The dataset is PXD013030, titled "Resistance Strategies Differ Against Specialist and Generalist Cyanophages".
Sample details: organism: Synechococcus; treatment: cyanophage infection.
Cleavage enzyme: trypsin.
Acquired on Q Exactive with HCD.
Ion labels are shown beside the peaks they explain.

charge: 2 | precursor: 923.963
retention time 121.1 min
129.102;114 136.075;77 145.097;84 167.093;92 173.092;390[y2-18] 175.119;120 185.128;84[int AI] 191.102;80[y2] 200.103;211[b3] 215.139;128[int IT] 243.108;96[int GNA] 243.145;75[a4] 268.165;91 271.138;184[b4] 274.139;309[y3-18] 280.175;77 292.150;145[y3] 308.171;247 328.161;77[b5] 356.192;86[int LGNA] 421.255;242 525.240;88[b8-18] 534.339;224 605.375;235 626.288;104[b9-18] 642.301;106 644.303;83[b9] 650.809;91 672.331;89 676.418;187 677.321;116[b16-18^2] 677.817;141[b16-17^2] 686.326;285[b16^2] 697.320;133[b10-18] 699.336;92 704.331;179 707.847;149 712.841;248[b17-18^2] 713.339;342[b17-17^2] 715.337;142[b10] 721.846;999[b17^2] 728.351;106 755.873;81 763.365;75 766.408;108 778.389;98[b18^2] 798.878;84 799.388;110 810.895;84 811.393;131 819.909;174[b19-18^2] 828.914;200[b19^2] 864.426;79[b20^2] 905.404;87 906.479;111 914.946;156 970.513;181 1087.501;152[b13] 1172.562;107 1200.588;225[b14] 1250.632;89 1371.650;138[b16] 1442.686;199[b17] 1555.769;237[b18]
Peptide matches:
1. AAGAGGGTTAKDELGNAITAT | very strong, 99%
Modified residues: none | Formula: C75H127N23O31 | Theoretical neutral mass: 1845.9068 Da | Share of listed intensity explained: 60% | Backbone bonds with an ion: 12 of 20 | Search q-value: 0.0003 | Precursor neutral mass: 1845.911 Da | Termini: one end was not made by the enzyme | Stretches of unproven order: A1-G3, G6-T9, K11-E13, G15-N16